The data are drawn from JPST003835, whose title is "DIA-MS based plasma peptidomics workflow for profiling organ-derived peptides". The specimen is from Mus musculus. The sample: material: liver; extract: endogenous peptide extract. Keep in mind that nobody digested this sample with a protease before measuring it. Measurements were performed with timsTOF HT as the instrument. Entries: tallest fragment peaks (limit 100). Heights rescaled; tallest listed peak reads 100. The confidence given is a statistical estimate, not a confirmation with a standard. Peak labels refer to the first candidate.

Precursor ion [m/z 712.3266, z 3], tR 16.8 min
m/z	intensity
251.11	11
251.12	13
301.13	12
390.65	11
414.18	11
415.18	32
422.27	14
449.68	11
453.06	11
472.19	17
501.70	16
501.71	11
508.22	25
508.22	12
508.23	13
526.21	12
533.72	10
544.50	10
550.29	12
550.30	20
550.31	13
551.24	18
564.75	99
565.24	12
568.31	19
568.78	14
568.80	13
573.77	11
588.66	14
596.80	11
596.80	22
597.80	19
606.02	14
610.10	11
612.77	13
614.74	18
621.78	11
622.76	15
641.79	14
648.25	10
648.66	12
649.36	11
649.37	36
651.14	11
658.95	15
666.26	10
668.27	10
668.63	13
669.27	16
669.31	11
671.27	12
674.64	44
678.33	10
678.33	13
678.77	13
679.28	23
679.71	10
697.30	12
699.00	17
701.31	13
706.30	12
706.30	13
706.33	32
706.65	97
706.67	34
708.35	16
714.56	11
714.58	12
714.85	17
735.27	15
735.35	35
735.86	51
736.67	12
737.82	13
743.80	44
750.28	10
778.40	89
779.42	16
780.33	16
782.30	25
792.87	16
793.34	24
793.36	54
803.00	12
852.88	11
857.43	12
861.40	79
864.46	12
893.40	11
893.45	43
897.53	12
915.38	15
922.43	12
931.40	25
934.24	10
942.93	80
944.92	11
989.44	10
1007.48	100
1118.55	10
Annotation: 251.11 is b2+; 390.65 is b6++; 414.18 is b3+; 472.19 is b7++; 550.30 is y4+; 551.24 is b4+; 564.75 is b9++; 596.80 is y10++; 612.77 is b10-H2O++; 621.78 is b10++; 648.25 is b5-H2O+; 649.36 is y5+; 666.26 is b5+; 674.64 is y16+++; 678.33 is y11++; 679.28 is b11++; 706.33 is p-H2O+++; 706.65 is p-NH3+++; 735.35 is y12++; 735.86 is y12++ iso1; 743.80 is b12++; 778.40 is y6+; 792.87 is y13++; 793.34 is b13++; 852.88 is y14-NH3++; 861.40 is y14++; 893.45 is y7+; 931.40 is b15++; 942.93 is y15++; 1007.48 is y8+; 1118.55 is y9-NH3+
Hits:
#1 [Acetyl]-AHYHDNYGKNDEVEFVR (prob. 99%)
Modifications: acetylation on the N-terminus
Formula: C94H131N27O31
Precursor mass error: +3.5 ppm
Intensity explained: 51%
Backbone bonds with an ion: 13 of 16
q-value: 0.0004
Source protein: Uricase (Uox, P25688)
Position in protein: 2-18
Species: Mus musculus
Order not shown by the fragments: G8-K9, E14-F15, V16-R17